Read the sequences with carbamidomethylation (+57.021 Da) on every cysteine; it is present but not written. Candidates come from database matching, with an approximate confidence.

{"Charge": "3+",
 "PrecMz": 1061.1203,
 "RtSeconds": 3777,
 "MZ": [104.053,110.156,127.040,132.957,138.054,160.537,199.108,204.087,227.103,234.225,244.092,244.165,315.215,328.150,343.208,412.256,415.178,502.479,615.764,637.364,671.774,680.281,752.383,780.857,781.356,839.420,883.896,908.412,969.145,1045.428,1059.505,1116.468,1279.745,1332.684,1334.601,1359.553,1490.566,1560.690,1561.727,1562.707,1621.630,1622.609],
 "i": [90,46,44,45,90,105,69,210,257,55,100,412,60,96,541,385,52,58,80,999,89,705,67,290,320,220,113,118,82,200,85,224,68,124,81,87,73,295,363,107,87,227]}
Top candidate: RSVPCDSNEANEMMPETSSGYSDPQPAPK, very likely
Calculated monoisotopic mass: 3180.3434 Da
Precursor mass error: -1.4 ppm
Share of listed intensity explained: 75%
Bond coverage: 13 of 28
Order taken from the database: R1-V3, P4-E9, P15-E16, T17-S19, G20-Y21, P24-Q25, P26-A27, P28-K29
Ion assignments: 244.17 -> y2, 412.26 -> y4, 637.36 -> y6, 752.38 -> y7, 839.42 -> y8, 1059.51 -> y10, 1334.60 -> y13, 1560.69 -> y15, 780.86 -> y15(2+), 343.21 -> b3, 1045.43 -> b9, 1116.47 -> b10, 615.76 -> b11(2+), 1359.55 -> b12, 680.28 -> b12(2+), 1621.63 -> b14, 671.77 -> b12-NH3(2+), 315.22 -> a3, 199.11 -> int(PE-CO), 227.10 -> int(PE), 244.09 -> int(NE), 328.15 -> int(PET), 415.18 -> int(PETS), 104.05 -> Imm-M, 781.36 -> y15(2+)+i

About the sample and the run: Source species: Homo sapiens. Recorded for this sample: material: ejaculated spermatozoa. Enzyme: trypsin. Precursor fragmentation: HCD.